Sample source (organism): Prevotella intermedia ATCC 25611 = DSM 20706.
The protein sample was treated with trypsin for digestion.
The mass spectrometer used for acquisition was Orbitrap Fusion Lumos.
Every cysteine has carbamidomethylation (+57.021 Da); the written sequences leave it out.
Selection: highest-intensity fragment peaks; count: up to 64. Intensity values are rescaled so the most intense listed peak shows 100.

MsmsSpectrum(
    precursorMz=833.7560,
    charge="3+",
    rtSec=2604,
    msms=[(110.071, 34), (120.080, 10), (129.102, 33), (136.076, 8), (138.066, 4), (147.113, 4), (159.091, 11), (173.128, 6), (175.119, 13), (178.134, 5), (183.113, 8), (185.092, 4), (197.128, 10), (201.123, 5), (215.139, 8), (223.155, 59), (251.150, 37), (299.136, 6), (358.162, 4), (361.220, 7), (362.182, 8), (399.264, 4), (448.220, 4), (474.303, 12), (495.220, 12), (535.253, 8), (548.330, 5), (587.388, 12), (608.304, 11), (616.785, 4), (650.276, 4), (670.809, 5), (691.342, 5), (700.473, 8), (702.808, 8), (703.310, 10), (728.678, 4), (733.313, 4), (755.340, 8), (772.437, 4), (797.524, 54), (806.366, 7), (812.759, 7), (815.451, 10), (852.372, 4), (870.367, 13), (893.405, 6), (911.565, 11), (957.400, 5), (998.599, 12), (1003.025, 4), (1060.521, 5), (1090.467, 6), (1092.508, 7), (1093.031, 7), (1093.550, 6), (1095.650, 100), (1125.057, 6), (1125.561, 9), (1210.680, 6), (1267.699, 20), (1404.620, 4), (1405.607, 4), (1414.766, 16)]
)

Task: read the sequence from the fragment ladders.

The precursor appears at m/z 833.7560 with charge 3+; its neutral mass is 2498.246 Da.

y series, C-terminal end first, starting from the mass of water plus a proton (19.018):
y1 175.119: +156.101 = R
y3 361.220: +186.101 = a gap, perhaps S + V
y4 474.303: +113.083 = L/I
y5 587.388: +113.085 = L/I
y6 700.473: +113.085 = L/I
y7 797.524: +97.051 = P
y8 911.565: +114.041 = N
y9 998.599: +87.034 = S
y10 1095.650: +97.051 = P
y11 1210.680: +115.030 = D
y12 1267.699: +57.019 = G
y13 1414.766: +147.067 = F
Last y ion to MH+: 1084.49 = a gap, not read here

Reading from the N-terminal end, the b series starts at a proton (1.007):
b2 251.150: +250.143 = a gap, perhaps H + L/I
b4 495.220: +244.070 = a gap, perhaps D + E, or M(+15.99) + P
b5 608.304: +113.084 = L/I
b6 755.340: +147.036 = M(+15.99)
b7 870.367: +115.027 = maybe D
b8 957.400: +87.033 = S
b? 1404.620: +447.220 = a gap, not read here

b 957.400 plus y 1414.766 differs from the neutral mass plus two protons by 128.09 = K

Together the steps give [250.143][244.070]LM(+15.99)[115.027]SKFGDPSNPLLL[186.101]R, with each open stretch written as its mass. Any L could be I.

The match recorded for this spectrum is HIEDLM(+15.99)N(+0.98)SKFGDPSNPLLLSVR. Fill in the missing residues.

250.143 Da is HI, whose residues add up to 250.143.
244.070 Da is ED, whose residues add up to 244.070.
115.027 Da is N(+0.98), whose residues add up to 115.027.
186.101 Da is SV, whose residues add up to 186.100.
Peptide mass: 2498.248 Da (calculated).

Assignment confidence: confident, 99%
Fragment matches: 110.07 is imm(H), 120.08 is imm(F), 173.13 is LS-CO internal, 175.12 is y1+, 183.11 is LS-H2O internal, 185.09 is PS internal, 201.12 is LS internal, 223.16 is a2+, 251.15 is b2+, 299.14 is PSN internal, 358.16 is IED internal, 361.22 is y3+, 362.18 is b3-H2O+, 399.26 is y7++, 448.22 is KFGD internal, 474.30 is y4+, 495.22 is b4+, 548.33 is y10++, 587.39 is y5+, 608.30 is b5+, 616.79 is b10++, 691.34 is b6-CH4SO+, 700.47 is y6+, 702.81 is b12++, 703.31 is b12++ iso1, 755.34 is b6+, 797.52 is y7+, 806.37 is b7-CH4SO+, 815.45 is y15++, 870.37 is b7+, 893.41 is b8-CH4SO+, 911.57 is y8+, 957.40 is b8+, 998.60 is y9+, 1003.03 is y18++, 1095.65 is y10+, 1125.06 is y20++, 1125.56 is y20++ iso1, 1210.68 is y11+, 1267.70 is y12+, 1404.62 is b12+, 1414.77 is y13+